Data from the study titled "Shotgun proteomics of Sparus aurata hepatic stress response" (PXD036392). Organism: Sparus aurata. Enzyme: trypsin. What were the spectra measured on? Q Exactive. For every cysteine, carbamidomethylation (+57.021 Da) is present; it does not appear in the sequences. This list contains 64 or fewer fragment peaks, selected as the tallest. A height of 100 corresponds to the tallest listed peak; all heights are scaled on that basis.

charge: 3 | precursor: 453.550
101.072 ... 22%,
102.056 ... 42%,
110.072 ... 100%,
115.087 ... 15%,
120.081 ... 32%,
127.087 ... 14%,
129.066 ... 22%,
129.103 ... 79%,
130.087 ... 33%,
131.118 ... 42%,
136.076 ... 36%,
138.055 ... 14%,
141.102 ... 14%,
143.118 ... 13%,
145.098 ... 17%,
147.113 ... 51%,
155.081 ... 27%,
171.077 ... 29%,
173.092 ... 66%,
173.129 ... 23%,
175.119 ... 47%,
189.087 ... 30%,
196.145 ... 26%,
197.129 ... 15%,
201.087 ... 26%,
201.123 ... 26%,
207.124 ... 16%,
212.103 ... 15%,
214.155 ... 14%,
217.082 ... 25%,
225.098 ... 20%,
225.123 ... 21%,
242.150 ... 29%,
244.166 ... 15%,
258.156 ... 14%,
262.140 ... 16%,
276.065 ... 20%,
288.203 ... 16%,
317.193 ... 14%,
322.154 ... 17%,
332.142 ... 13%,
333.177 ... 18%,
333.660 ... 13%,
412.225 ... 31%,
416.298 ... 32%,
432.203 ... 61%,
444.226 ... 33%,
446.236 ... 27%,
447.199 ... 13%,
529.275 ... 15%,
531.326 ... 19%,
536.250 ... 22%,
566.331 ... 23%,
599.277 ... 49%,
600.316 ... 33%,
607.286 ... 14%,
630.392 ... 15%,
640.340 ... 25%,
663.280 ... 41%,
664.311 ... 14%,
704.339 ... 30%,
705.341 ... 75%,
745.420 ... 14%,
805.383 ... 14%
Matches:
1. TDLSHTPANGM[+15.9949]AK, probability 99%
Chemical formula: C55H91N17O21S
Bond coverage: 6 of 12
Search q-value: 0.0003
Organism: Sparus aurata
Ion assignments: Imm-H at 110.07; y1-H2O at 129.10; y1-NH3 at 130.09; y1 at 147.11; a2 at 189.09; y2-NH3 at 201.12; b2 at 217.08; y5 at 536.25; y6 at 607.29; y7-CH4SO at 640.34; y7 at 704.34; y8 at 805.38